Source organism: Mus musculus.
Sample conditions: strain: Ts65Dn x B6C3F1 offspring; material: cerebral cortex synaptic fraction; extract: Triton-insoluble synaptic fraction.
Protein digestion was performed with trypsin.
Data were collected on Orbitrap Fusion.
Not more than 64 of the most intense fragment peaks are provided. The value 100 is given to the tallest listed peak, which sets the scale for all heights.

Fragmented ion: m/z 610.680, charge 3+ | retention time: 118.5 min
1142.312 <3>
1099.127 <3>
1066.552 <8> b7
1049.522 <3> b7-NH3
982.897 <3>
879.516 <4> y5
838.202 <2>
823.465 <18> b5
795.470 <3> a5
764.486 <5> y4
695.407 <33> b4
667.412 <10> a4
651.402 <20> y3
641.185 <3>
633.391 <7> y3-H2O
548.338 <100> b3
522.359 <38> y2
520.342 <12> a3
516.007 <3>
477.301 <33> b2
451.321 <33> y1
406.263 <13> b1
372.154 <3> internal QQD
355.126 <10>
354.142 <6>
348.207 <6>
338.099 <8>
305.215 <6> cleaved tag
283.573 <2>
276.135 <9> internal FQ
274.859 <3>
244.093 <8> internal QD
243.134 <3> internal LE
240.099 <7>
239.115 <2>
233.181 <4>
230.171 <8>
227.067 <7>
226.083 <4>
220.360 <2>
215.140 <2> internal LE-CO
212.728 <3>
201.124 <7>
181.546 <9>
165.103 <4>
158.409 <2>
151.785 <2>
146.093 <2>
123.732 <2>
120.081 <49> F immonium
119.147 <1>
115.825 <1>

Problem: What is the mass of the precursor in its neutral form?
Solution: 1829.018 Da, where the mass equals 3 times (m/z − 1.00728).

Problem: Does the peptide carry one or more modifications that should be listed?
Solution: Affirmative: a TMTpro tag on the N-terminus and a TMTpro tag on K11.

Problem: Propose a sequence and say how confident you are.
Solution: [TMTpro]-TAAFQQDLEAK[TMTpro]
Probability: 0.99

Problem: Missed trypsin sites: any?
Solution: No missed sites.

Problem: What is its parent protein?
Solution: Coiled-coil domain-containing protein 127 (Ccdc127, Q3TC33), residues 63 to 73.

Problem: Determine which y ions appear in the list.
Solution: y1, y2, y3, y4 and y5.